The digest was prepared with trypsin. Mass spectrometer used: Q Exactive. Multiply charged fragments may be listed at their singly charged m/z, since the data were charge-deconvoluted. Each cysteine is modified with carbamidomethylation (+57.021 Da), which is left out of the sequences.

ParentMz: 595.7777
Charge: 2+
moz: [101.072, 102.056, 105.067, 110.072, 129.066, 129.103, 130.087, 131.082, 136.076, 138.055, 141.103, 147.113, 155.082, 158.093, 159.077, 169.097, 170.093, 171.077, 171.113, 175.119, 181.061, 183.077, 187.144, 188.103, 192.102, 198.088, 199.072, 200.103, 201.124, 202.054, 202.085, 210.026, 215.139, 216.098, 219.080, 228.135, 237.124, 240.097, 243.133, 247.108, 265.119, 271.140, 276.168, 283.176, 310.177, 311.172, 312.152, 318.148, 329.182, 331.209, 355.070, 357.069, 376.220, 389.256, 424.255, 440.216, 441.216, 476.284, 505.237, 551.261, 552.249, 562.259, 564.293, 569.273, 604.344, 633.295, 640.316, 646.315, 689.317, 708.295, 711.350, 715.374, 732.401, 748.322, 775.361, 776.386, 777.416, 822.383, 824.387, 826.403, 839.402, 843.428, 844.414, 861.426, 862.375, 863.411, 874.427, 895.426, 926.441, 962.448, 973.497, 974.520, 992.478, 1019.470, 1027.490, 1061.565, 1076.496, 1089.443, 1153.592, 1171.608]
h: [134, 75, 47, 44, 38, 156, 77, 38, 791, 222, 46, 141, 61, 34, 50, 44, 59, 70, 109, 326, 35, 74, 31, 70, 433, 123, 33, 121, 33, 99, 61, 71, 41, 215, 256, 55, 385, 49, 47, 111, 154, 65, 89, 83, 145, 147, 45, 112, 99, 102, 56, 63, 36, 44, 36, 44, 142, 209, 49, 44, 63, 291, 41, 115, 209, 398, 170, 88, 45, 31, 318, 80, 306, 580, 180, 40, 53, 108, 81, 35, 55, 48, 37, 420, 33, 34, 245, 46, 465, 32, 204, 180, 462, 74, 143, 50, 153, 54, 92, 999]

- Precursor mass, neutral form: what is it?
  It is 1189.541 Da, since (m/z − 1.00728) × 2 gives that value.

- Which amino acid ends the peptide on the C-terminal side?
  Lysine, symbol K.

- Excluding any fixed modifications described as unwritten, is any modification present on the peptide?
  No.

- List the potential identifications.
  YTSQAAQMYK (secure)

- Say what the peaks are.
  imm(Q) at 101.072, y1-H2O at 129.103, y1-NH3 at 130.087, imm(Y) at 136.076, y1 at 147.113, a2 at 237.124, b2-H2O at 247.108, b2 at 265.119, int. QAA at 271.140, y2 at 310.177, y3 at 441.216, y4-H2O at 551.261, y4-NH3 at 552.249, y4 at 569.273, y5 at 640.316, y6 at 711.350, y7-NH3 at 822.383, y7 at 839.402, y8 at 926.441, y9 at 1027.490

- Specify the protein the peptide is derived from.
  ADP-ribosylation factor GTPase activating protein, putative (Tb09.244.2540, Q38CW4), residues 106 to 115.

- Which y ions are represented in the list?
  y1, y2, y3, y4, y5, y6, y7, y8 and y9.